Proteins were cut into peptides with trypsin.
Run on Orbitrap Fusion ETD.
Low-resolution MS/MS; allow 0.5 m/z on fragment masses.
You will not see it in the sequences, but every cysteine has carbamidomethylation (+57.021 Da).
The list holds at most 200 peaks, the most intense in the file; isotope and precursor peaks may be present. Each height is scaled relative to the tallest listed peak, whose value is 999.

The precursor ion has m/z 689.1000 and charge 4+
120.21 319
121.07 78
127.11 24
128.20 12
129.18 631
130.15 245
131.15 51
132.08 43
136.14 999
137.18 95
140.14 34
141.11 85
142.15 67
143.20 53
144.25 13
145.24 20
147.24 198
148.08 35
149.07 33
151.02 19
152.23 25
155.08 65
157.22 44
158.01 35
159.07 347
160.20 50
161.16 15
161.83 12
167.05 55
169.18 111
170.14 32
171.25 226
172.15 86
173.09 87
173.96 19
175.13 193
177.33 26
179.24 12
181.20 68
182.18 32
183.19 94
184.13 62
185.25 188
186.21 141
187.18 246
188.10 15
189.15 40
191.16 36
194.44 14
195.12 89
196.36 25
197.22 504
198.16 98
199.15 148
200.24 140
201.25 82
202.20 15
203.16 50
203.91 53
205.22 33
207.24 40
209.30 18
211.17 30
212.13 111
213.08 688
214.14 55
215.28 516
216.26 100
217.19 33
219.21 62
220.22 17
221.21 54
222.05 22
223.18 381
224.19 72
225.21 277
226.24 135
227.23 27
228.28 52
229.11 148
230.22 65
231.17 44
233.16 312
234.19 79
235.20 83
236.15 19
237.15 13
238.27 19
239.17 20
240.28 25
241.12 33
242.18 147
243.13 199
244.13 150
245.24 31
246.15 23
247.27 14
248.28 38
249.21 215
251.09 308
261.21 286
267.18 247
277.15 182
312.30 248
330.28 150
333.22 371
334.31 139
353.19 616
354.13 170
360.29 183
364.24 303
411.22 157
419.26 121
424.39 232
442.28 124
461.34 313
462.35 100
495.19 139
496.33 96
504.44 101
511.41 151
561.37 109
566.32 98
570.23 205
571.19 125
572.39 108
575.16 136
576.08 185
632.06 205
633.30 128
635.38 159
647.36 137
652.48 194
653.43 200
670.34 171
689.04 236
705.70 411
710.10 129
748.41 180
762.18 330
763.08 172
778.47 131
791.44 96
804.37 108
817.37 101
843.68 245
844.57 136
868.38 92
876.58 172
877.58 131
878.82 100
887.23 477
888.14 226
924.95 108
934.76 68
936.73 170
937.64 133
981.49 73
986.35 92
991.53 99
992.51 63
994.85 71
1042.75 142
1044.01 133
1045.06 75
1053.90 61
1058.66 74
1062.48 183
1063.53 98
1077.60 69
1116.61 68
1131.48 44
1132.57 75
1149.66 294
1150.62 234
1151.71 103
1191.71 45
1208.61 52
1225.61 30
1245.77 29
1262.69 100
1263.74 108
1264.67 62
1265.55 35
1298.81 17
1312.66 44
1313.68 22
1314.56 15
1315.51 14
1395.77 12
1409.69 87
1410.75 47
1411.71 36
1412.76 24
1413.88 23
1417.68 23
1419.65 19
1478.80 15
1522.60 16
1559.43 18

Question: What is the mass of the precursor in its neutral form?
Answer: Evaluating 4 × (m/z − 1.00728) gives 2752.371 Da.

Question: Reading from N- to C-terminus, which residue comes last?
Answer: Lysine, symbol K.

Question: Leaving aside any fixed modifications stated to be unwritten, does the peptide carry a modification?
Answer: None.

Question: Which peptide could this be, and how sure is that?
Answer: ELQANNPDVSYLFISADKTADKWK
P(correct): 99%
Alternatives: -

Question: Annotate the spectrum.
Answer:
- immonium F, 120.21
- y1-H2O, 129.18
- immonium Y, 136.14
- y1, 147.24
- immonium W, 159.07
- a2, 215.28
- b2-H2O, 225.21
- b2, 243.13
- y2, 333.22
- b3-H2O, 353.19
- b3-H2O isotope, 354.13
- b4, 442.28
- y3, 461.34
- y3 isotope, 462.35
- y11 2+, 632.06
- y5, 647.36
- b6, 670.34
- y12 2+, 705.70
- y6, 748.41
- y13 2+, 762.18
- y14 2+, 843.68
- y7, 876.58
- y15 2+, 887.23
- y16 2+, 936.73
- b9, 981.49
- y8, 991.53
- y8 isotope, 992.51
- y18 2+, 1042.75
- y9, 1062.48
- y9 isotope, 1063.53
- y10-NH3, 1132.57
- y10, 1149.66
- y10 isotope, 1150.62
- y11, 1262.69
- y23 2+, 1312.66
- y12, 1409.69
- y12 isotope, 1410.75

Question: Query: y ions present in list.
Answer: y1, y2, y3, y5, y6, y7, y8, y9, y10, y11, y12, y13, y14, y15, y16, y18 and y23.

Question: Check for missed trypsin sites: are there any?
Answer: 2, C-terminal to K18 and K22.